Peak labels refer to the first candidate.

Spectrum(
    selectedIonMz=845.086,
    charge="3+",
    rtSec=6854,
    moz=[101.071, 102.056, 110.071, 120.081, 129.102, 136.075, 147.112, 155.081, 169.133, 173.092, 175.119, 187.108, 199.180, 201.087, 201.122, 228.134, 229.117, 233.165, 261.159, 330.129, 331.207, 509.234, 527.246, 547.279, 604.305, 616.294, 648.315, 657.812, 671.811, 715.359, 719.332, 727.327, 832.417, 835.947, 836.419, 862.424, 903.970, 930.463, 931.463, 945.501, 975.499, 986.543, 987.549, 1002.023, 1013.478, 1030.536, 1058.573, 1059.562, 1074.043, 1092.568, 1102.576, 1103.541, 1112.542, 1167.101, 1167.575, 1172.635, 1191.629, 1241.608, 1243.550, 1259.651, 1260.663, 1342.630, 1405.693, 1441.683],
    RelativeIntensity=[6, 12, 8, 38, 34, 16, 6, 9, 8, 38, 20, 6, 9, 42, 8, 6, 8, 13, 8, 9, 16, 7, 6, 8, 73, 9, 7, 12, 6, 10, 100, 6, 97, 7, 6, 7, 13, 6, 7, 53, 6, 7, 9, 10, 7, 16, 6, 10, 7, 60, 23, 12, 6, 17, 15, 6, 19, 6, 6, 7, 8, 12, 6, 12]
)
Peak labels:
| m/z | ion |
|---|---|
| 175.119 | y1 |
| 331.207 | y3 |
| 547.279 | y5 |
| 604.305 | y6 |
| 719.332 | y7 |
| 832.417 | y8 |
| 945.501 | y9 |
| 1092.568 | y10 |
| 1191.629 | y11 |
| 903.970 | y17(2+) |
| 1002.023 | y19(2+) |
| 1030.536 | y20(2+) |
| 1074.043 | y21(2+) |
| 1102.576 | y22(2+) |
| 201.087 | b2 |
| 330.129 | b3 |
| 727.327 | b8 |
| 1243.550 | b13 |
| 671.811 | b14(2+) |
| 1441.683 | b15 |
| 173.092 | a2 |
| 155.081 | GP internal |
| 187.108 | VS internal |
| 201.122 | ID-CO internal |
| 229.117 | ID internal |
| 233.165 | FL-CO internal |
| 261.159 | FL internal |
| 102.056 | Imm-E |
| 120.081 | Imm-F |
Likeliest peptide: AEQ[Deamidated]GSGPVSGEKDVVFLIDGSEGVR [firm]
Modifications: deamidation on Q3 | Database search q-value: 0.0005 | Organism: Mus musculus | Measured neutral mass: 2532.236 Da | Stretches of unproven order: A1-E2, P7-V8, S9-D13, S21-E22, G23-V24

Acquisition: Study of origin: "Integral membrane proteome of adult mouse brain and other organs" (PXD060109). The sample was taken from Mus musculus. Sample conditions: genotype: wild type; material: bladder; extract: integral membrane fraction (carbonate-extracted); time: adult. Proteolysis: trypsin.